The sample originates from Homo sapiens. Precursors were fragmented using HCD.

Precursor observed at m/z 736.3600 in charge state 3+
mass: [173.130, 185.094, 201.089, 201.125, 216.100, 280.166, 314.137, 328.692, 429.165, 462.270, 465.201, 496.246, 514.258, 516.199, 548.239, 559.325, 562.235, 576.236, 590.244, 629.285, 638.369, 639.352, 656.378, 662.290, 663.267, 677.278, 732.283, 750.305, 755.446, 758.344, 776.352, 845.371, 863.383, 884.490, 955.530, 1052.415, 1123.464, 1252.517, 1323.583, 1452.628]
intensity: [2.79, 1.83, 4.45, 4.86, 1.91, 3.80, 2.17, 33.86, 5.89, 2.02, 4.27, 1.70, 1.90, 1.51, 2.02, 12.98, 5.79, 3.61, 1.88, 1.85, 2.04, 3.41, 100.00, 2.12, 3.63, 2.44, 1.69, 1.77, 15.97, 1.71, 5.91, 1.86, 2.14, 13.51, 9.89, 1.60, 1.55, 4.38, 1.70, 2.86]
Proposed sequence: ISPSEDFSSSSQAEVPPSLSR
Posterior probability: 0.99
Modifications: none; Formula: C93H147N25O37; Calculated monoisotopic mass: 2206.0390 Da; Matched intensity: 89%; From protein: HAUS augmin-like complex subunit 8 (HAUS8, Q9BT25); Species: Homo sapiens
Peaks accounted for: 462.270 = y4, 559.325 = y5, 280.166 = y5 2+, 656.378 = y6, 328.692 = y6 2+, 755.446 = y7, 884.490 = y8, 955.530 = y9, 201.125 = b2, 514.258 = b5, 629.285 = b6, 776.352 = b7, 863.383 = b8, 1323.583 = b13, 1452.628 = b14, 638.369 = y6-H2O, 639.352 = y6-NH3, 496.246 = b5-H2O, 758.344 = b7-H2O, 845.371 = b8-H2O, 173.130 = a2, 185.094 = int SP, 201.089 = int AE, 216.100 = int SQ, 314.137 = int PSE, 429.165 = int PSED, 576.236 = int PSEDF, 663.267 = int PSEDFS